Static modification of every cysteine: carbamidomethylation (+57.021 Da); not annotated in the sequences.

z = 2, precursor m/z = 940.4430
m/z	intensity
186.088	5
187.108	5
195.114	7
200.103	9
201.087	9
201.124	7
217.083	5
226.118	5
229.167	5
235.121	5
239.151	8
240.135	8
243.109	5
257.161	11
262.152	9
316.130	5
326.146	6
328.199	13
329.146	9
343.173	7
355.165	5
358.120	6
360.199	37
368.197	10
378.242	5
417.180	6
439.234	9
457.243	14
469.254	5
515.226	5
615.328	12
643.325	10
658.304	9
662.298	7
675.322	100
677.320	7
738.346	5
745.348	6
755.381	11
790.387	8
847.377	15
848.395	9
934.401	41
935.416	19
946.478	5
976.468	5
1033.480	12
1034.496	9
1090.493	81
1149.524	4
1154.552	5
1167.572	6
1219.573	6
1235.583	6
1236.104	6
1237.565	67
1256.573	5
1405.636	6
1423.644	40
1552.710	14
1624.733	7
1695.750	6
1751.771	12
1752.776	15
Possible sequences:
- KGAAQ[+0.9840]WFGVSGDWEGQR (secure, 99%)
PTMs: deamidation on Q5 | Theoretical neutral mass: 1878.8649 Da | Intensity explained: 74% | Bonds covered: 11 of 16 | Source protein: Inactive rhomboid protein 2 (RHBDF2, Q6PJF5) | Protein positions: 120-136 | Neutral mass: 1878.871 Da | Residues the ladder does not order: G2-A3, G11-D12, W13-E14, G15-R17
Peak assignments:
186.088	5	int. GQ
187.108	5	int. VS
195.114	7	?
200.103	9	int. GAA
201.087	9	int. AQ[+0.9840]
201.124	7	?
217.083	5	?
226.118	5	?
229.167	5	a3
235.121	5	?
239.151	8	b3-H2O
240.135	8	b3-NH3
243.109	5	?
257.161	11	b3
262.152	9	?
316.130	5	int. Q[+0.9840]W
326.146	6	?
328.199	13	b4
329.146	9	int. GAAQ[+0.9840]
343.173	7	y3-NH3
355.165	5	?
358.120	6	?
360.199	37	y3
368.197	10	?
378.242	5	?
417.180	6	?
439.234	9	b5-H2O
457.243	14	b5
469.254	5	?
515.226	5	?
615.328	12	a6
643.325	10	b6
658.304	9	y5-NH3
662.298	7	?
675.322	100	y5
677.320	7	?
738.346	5	?
745.348	6	?
755.381	11	?
790.387	8	b7
847.377	15	y7
848.395	9	?
934.401	41	y8
935.416	19	?
946.478	5	b9
976.468	5	?
1033.480	12	y9
1034.496	9	?
1090.493	81	y10
1149.524	4	?
1154.552	5	?
1167.572	6	?
1219.573	6	y11-H2O
1235.583	6	?
1236.104	6	?
1237.565	67	y11
1256.573	5	?
1405.636	6	y12-H2O
1423.644	40	y12
1552.710	14	y13
1624.733	7	?
1695.750	6	?
1751.771	12	y16
1752.776	15	y16 M+1

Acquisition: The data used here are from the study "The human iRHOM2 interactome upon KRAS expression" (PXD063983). The analysed material came from Homo sapiens. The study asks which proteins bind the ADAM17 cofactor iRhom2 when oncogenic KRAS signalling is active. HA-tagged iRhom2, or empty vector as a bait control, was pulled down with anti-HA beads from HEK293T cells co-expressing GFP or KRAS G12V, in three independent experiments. Sample conditions: material: cells (anti-HA immunoprecipitate); genotype: HA-iRhom2 wild type; treatment: KRAS G12V expression; medium: DMEM high glucose with 10% FBS; extract: anti-HA pull-down, on-bead tryptic digest. Enzyme: trypsin. For these measurements the instrument was Q Exactive and fragmentation was done by HCD.